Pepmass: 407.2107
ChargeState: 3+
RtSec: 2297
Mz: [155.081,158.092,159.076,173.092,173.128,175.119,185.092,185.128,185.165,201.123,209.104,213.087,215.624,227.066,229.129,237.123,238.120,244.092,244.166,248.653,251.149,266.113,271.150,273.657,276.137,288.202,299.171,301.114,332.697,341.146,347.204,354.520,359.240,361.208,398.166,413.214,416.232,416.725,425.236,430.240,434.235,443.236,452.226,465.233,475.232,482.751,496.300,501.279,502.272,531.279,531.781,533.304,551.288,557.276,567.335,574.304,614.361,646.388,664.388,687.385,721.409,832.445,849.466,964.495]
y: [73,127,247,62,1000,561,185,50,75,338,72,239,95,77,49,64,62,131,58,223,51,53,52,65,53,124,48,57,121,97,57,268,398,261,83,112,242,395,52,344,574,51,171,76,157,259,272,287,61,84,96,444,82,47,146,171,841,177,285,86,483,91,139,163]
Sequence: GTPDQGPAHALR (confidence 99%)
Modifications: none
Molecular formula: C51H82N18O17
Share of listed intensity explained: 43%
Bond coverage: 10 of 11
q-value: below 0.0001
Protein: Uroporphyrinogen decarboxylase (hemE, Q5LMB5)
Stretches of unproven order: G1-T2
Matched peaks:
158.09	y(1)-NH3
159.08	b(2)
175.12	y(1)
238.12	b(3)-H2O
248.65	y(4)++
288.20	y(2)
301.11	int DQG
332.70	y(6)++
341.15	int PDQ
354.52	y(10)+++
359.24	y(3)
361.21	y(7)++
398.17	int PDQG
416.73	y(8)-NH3++
425.24	y(8)++
482.75	y(9)++
496.30	y(4)
531.28	y(10)++
531.78	y(10)++ 13C
567.34	y(5)
664.39	y(6)
721.41	y(7)
832.45	y(8)-NH3
849.47	y(8)
964.50	y(9)
Apparently also in the isolation window: M[Oxidation]KQAVIVSTAR (3+), giving b(2) 276.14, y(3) 347.20, y(4) 434.24, b(4) 475.23, y(5) 533.30, b(5) 574.30, y(6) 646.39, b(6) 687.39

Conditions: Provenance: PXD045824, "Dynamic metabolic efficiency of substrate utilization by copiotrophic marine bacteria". Species in the dataset: Alteromonas macleodii and Ruegeria pomeroyi DSS-3. Recorded for this sample: strain: DSS-3; material: cells; medium: acetate. Enzymatic digestion was performed using trypsin. Instrument for these spectra: Orbitrap Fusion.